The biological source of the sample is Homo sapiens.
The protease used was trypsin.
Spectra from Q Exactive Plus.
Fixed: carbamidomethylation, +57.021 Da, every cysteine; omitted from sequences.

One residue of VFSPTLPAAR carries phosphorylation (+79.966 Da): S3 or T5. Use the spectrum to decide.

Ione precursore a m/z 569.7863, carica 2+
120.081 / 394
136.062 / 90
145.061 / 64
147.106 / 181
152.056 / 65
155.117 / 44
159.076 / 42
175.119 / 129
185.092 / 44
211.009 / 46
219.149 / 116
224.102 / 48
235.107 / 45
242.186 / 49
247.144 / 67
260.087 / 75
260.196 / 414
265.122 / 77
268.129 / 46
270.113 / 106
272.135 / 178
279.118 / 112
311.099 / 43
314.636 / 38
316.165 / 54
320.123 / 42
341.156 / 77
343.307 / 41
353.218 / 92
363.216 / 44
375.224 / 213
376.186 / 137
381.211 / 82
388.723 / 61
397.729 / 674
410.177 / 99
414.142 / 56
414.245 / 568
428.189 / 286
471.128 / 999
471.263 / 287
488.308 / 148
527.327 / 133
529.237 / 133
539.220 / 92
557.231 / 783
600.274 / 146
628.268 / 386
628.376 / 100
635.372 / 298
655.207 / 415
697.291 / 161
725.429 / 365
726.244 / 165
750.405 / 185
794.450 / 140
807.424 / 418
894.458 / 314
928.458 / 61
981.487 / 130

With the modification on S3 there is a fit to b3 at 414.142, y6 at 628.376 and y7 at 725.429; with it on T5 there is not. The site is S3, that is, VFS[Phospho]PTLPAAR.

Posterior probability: 0.99
Ion assignments: y1 at 175.12; y4 at 414.25; y5 at 527.33; y6 at 628.38; y7 at 725.43; y7²⁺ at 363.22; b2 at 247.14; b3 at 414.14; y8-H3PO4 at 794.45; y8-H3PO4²⁺ at 397.73; y9-H3PO4²⁺ at 471.26; b3-H3PO4 at 316.17; a2 at 219.15; int LPAA at 353.22; imm F at 120.08